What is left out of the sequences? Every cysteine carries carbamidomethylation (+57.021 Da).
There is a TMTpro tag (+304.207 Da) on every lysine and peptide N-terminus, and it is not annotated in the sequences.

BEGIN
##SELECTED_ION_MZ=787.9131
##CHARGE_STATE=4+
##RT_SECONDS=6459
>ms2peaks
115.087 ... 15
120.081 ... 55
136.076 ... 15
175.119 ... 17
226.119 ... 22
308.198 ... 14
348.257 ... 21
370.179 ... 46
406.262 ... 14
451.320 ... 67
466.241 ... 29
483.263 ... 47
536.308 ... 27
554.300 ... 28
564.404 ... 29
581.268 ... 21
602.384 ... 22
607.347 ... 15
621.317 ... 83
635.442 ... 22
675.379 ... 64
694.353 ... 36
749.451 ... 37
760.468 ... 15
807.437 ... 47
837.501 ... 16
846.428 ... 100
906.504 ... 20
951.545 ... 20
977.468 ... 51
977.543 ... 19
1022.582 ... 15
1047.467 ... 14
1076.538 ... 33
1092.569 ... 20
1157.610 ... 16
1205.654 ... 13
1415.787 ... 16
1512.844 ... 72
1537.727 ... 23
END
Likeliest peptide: SNDPQMVAENFVPPLLDAVLIDYQR
Probability correct: 0.99
Other possibilities: none in contention
Mods: only the fixed ones
Precursor error: -0.1 ppm
Bonds covered: 16 of 24
Observed mass: 3147.623 Da
Order not fixed by the main ion series: S1-D3, P4-Q5, A8-F11, P14-L15, Y23-Q24
Annotated peaks: Imm-F at 120.081; Imm-Y at 136.076; y1+ at 175.119; int(PQ) at 226.119; int(PPL) at 308.198; y3+ at 466.241; int(PPLLD) at 536.308; y4+ at 581.268; int(PPLLDA) at 607.347; b3+ at 621.317; y5+ at 694.353; y6+ at 807.437; b5+ at 846.428; y7+ at 906.504; b6+ at 977.468; y8+ at 977.543; b7+ at 1076.538; y9+ at 1092.569; y10+ at 1205.654; y12+ at 1415.787; y13+ at 1512.844; b11+ at 1537.727

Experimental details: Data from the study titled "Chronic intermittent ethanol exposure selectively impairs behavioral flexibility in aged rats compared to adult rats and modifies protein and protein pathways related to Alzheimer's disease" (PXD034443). The sample material stems from Rattus norvegicus. Recorded for this sample: material: hippocampus; time: young adult (8 weeks old at start); tmt mix: ethanol gavage and water gavage rats; fraction: 3. enzyme=trypsin. Measured on Q Exactive HF.